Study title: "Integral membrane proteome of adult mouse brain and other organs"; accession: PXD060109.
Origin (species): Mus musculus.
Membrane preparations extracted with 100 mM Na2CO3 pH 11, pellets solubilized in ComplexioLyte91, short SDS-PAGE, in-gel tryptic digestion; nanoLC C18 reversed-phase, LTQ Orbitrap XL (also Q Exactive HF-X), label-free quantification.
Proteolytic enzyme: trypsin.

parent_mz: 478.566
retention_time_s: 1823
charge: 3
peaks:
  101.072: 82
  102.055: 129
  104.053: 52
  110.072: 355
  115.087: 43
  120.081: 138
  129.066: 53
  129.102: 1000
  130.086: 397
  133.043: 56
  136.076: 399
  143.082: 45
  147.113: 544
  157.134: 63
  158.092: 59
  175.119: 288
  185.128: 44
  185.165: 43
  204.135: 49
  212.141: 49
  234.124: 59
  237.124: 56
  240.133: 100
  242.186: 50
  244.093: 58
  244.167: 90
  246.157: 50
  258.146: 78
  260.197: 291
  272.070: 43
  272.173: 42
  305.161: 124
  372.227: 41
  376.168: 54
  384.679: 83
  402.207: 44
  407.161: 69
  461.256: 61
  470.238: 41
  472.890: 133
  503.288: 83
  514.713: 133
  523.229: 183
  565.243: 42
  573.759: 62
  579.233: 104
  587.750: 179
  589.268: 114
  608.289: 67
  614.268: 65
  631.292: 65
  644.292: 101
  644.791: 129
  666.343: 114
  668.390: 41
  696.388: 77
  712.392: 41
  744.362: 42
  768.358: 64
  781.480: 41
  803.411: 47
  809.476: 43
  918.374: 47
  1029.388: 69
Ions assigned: y1-H2O 129.102, y1 147.113, immonium Y 136.076, y1-NH3 130.086, immonium H 110.072, y2 260.197, b8 2+ 523.229, b9 2+ 587.750, b2-H2O 2+ 120.081, parent-NH3 3+ 472.890, b8-NH3 2+ 514.713, y10-NH3 2+ 644.791, immonium E 102.055, y5 666.343, y9 2+ 589.268, b9-NH3 2+ 579.233, b10 2+ 644.292, b2-NH3 240.133, y4 503.288, b6 2+ 384.679, immonium Q 101.072, b5-NH3 614.268, b5 631.292, b6 768.358, internal NE 244.093, immonium C(cam) 133.043, b6-NH3 2+ 376.168, y2-H2O 242.186, y6 803.411, y6 2+ 402.207
Rank 1: KQC[+57.0215]VDHYNEIK
Estimated confidence: 99%
Other contenders: nothing close
Modified residues: carbamidomethylation on C3; Calculated monoisotopic mass: 1432.6769 Da; Intensity explained: 71%; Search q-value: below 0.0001; Organism: Mus musculus; Measured neutral mass: 1432.676 Da; Residues whose order the peaks leave open: K1-Q2, C3-D5